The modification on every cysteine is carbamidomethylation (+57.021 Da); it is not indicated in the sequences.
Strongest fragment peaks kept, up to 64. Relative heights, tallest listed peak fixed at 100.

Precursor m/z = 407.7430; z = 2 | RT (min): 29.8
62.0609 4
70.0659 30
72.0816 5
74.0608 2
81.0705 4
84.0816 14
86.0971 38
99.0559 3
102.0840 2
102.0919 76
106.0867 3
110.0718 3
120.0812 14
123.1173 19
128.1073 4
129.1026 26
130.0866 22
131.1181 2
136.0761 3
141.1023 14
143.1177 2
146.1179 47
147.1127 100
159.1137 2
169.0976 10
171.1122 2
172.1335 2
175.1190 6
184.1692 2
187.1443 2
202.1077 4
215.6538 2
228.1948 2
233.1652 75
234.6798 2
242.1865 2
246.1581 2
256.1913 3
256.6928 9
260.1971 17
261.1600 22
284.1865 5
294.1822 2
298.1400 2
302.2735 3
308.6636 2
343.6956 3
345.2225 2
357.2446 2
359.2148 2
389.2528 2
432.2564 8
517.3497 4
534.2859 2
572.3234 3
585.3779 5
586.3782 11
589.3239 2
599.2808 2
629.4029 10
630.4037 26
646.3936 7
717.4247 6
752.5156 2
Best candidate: PAETLRK, leaning
Precursor neutral mass: 813.471 Da
Matched peaks: 70.0659 is immonium P; 74.0608 is immonium T; 84.0816 is immonium K-NH3; 86.0971 is immonium L/I; 129.1026 is y1-H2O; 130.0866 is y1-NH3; 141.1023 is a2; 147.1127 is y1; 169.0976 is b2; 298.1400 is b3; 359.2148 is y6++; 517.3497 is y4; 646.3936 is y5; 717.4247 is y6

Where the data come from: The origin of the sample is Ectocarpus siliculosus. Sample conditions: strain: Ec32; material: histones from isolated nuclei; extract: acid-extracted histones, SDS-PAGE gel band, protease digest. The protein sample was treated with trypsin for digestion. Peptides were fragmented with HCD and the spectra were recorded on Q Exactive HF-X.